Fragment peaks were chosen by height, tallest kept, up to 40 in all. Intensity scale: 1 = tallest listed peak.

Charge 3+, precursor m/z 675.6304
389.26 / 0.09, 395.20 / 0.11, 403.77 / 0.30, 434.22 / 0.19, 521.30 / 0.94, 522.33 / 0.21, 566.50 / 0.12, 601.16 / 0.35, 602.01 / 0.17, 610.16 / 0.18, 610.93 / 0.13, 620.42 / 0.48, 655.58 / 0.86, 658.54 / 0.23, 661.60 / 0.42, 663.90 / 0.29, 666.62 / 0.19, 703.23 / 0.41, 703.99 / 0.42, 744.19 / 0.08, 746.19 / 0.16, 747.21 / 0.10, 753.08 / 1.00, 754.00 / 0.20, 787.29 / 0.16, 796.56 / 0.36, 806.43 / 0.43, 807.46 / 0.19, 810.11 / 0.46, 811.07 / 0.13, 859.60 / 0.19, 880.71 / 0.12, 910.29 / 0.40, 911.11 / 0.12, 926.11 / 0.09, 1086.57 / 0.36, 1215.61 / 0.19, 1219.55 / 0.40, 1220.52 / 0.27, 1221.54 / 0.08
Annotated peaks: y3+ at 434.22 | y4+ at 521.30 | y5+ at 620.42 | y6+ at 806.43 | y6++ at 403.77 | y12++ at 746.19 | y13++ at 810.11 | y14++ at 859.60 | y15++ at 910.29 | b10+ at 1219.55 | b10++ at 610.16 | b11++ at 703.23 | b12++ at 753.08 | b13++ at 796.56 | b15++ at 926.11 | b3-H2O+ at 389.26 | b13-H2O++ at 787.29 | y4+ iso1 at 522.33 | y6+ iso1 at 807.46 | b10+ iso1 at 1220.52
Suggested sequence: (carb)-YTVQDESHSEWVSC(cam)VR (more likely than not)
Measured neutral mass: 2023.869 Da

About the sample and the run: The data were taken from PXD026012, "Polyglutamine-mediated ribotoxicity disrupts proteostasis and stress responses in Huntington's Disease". The study covers Homo sapiens and Mus musculus. Sample details: method: CID, ion trap MS/MS peak list (MaxQuant). Digestion enzyme: trypsin. Fragment m/z values are accurate only to about 0.5.